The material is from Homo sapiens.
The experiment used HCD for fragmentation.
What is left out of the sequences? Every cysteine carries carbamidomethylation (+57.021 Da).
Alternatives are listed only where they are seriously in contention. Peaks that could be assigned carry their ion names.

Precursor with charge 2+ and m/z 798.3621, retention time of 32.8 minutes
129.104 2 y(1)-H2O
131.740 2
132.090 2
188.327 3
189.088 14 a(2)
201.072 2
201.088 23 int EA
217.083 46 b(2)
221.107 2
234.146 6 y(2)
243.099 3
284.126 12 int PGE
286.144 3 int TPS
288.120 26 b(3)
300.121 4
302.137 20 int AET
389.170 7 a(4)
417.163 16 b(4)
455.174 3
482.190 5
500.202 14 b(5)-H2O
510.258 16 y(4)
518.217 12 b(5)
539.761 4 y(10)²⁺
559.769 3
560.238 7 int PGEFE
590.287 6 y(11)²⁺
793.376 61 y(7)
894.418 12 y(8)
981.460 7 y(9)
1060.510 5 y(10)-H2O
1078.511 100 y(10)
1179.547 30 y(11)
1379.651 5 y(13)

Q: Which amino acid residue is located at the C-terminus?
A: K (lysine).

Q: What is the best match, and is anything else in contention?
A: SEAETPSTPGEFESK [secure, 99%]

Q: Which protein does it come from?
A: Sulfotransferase 4A1 (SULT4A1, Q9BR01), residues 4 to 18.

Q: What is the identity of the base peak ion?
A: Identity of m/z 1078.511: y(10) - the last 10 residues (PSTPGEFESK), charge 1+.

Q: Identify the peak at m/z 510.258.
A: m/z 510.258 is y(4): the last 4 residues (FESK), charge 1+.

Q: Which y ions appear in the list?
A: y2, y4, y7, y8, y9, y10, y11 and y13.